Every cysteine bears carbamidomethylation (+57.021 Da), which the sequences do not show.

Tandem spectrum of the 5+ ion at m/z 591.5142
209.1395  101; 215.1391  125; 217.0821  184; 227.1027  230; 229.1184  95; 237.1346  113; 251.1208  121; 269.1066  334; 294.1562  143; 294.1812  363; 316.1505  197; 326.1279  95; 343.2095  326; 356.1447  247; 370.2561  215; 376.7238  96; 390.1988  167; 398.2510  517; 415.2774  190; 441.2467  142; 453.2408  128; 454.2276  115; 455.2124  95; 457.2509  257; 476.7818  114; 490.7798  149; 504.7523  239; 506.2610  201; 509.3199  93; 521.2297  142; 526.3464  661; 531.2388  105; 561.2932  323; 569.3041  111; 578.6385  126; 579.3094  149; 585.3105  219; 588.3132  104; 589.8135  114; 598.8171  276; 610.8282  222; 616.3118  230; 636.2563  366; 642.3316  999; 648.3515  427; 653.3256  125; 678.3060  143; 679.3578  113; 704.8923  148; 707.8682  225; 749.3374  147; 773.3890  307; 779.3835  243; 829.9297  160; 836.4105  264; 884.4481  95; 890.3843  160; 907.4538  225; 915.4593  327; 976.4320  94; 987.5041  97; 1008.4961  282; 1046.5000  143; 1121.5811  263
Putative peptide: RAAVKPEEVSEVIMGHVLTAGHGQNPAR
Assignment confidence: firm
Runners-up: none close
Molecular formula: C126H209N41O39S
Explained intensity: 72%
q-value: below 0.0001
Order not shown by the fragments: R1-V4, P6-E7, S10-E11, P26-R28
Explained peaks: 209.1395 is internal HV-CO, 215.1391 is internal LT, 217.0821 is internal SE, 227.1027 is internal PE, 229.1184 is internal EV, 237.1346 is internal HV, 294.1562 is internal GHV, 316.1505 is internal EVS, 326.1279 is internal MGH, 343.2095 is y3, 356.1447 is internal PEE, 370.2561 is a4, 376.7238 is b7²⁺, 390.1988 is y7²⁺, 398.2510 is b4, 441.2467 is b8²⁺, 453.2408 is y13³⁺, 454.2276 is y9²⁺, 455.2124 is internal PEEV, 457.2509 is y4, 490.7798 is b9²⁺, 504.7523 is y10²⁺, 509.3199 is b5-NH3, 526.3464 is b5, 561.2932 is y11²⁺, 578.6385 is b16³⁺, 585.3105 is y5, 589.8135 is b11-H2O²⁺, 598.8171 is b11²⁺, 610.8282 is y12²⁺, 642.3316 is y6, 648.3515 is b12²⁺, 679.3578 is y13²⁺, 704.8923 is b13²⁺, 707.8682 is y14²⁺, 773.3890 is y15²⁺, 779.3835 is y7, 829.9297 is y16²⁺, 836.4105 is y8, 907.4538 is y9, 987.5041 is y19²⁺, 1008.4961 is y10, 1121.5811 is y11
Apparently also in the isolation window: KGADIMYSGTIDCWR/3 at m/z 591.61, with 521.2297 is y3, 616.3118 is b6, 636.2563 is y4, 749.3374 is y5

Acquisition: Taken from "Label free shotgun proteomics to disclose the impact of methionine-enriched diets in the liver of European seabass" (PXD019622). The sample was obtained from Dicentrarchus labrax. Sample details: material: liver; time: 85 days of feeding. The sample was digested using trypsin. Instrument for these spectra: Q Exactive.